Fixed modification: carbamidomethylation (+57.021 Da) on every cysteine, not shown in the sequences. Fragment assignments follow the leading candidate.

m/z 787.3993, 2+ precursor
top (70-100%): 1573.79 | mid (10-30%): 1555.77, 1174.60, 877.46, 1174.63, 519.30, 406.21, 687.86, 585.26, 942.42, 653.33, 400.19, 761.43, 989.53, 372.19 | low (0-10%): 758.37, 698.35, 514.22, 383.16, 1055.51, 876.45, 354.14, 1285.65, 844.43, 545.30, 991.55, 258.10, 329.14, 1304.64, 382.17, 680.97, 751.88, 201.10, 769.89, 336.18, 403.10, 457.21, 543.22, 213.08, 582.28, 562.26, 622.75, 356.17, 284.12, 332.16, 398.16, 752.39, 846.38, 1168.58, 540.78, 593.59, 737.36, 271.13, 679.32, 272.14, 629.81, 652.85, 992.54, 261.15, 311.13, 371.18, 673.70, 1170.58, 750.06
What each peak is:
mz,ion
329.14,int. GAAE
372.19,a5
382.17,b5-H2O
400.19,b5
406.21,y4
457.21,b6
514.22,b7
519.30,y5
585.26,b8
687.86,y14(2+)
698.35,b9
751.88,y16(2+)
761.43,y7
876.45,y8
942.42,b11
989.53,y9
1055.51,b12
1168.58,b13
1174.60,y12
1285.65,y13-H2O
1573.79,prec
Best candidate: AGAAEGGALDEIIAMGK, almost certain
Modified residues: none; Formula: C66H112N18O24S; Share of listed intensity explained: 53%; Bonds covered: 11 of 16; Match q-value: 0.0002; Organism: Caulobacter vibrioides; Measured neutral mass: 1572.784 Da; Stretches of unproven order: G2-A3, A4-E5, A14-K17

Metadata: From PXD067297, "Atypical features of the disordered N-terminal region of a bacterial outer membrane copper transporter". Origin (species): Caulobacter vibrioides NA1000. The sample: strain: NA1000; medium: PYE. Peptides were produced with trypsin as the protease. Note that the instrument was timsTOF Pro.